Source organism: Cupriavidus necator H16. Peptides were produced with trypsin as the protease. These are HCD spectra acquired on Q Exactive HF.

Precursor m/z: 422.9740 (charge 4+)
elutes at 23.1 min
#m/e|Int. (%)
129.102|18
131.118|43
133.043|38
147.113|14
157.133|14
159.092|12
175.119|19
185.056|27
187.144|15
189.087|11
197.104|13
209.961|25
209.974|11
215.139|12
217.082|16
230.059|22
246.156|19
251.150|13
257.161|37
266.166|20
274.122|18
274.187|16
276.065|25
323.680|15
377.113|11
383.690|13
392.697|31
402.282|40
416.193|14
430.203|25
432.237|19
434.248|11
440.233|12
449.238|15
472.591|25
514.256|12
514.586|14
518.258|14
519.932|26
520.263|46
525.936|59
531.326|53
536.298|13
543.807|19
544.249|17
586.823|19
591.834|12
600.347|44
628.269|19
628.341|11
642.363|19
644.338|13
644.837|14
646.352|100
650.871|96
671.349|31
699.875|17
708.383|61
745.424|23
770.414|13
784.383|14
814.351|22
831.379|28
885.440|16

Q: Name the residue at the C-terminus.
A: Lysine (K).

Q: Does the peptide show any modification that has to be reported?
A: Yes. Reportable: carbamidomethylation on C2.

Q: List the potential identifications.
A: LC[Carbamidomethyl]DTLRGQVDEVRK
Chance of being right: 99%

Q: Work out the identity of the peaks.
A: 129.10: y1-18, 133.04: imm C(cam), 147.11: y1, 187.14: TL-28 internal, 189.09: DT-28 internal, 215.14: TL internal, 217.08: DT internal, 257.16: y4-18^2+, 266.17: y4^2+, 274.12: b2, 276.07: C[Carbamidomethyl]D internal, 323.68: y5^2+, 377.11: C[Carbamidomethyl]DT internal, 402.28: y3, 434.25: y11^3+, 472.59: y12^3+, 525.94: y13^3+, 531.33: y4, 543.81: y9^2+, 591.83: y10-17^2+, 600.35: y10^2+, 628.34: y5-18, 642.36: y11-17^2+, 646.35: y5, 650.87: y11^2+, 699.88: y12-17^2+, 708.38: y12^2+, 745.42: y6

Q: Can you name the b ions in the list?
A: b2.

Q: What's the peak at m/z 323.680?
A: That's y5^2+ at m/z 323.680, in other words the last 5 residues (DEVRK), charge 2+.

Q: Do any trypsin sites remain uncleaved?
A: n = 2; after R6 and R13.

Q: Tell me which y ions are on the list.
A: y1, y3, y4, y5, y6, y9, y10, y11, y12 and y13.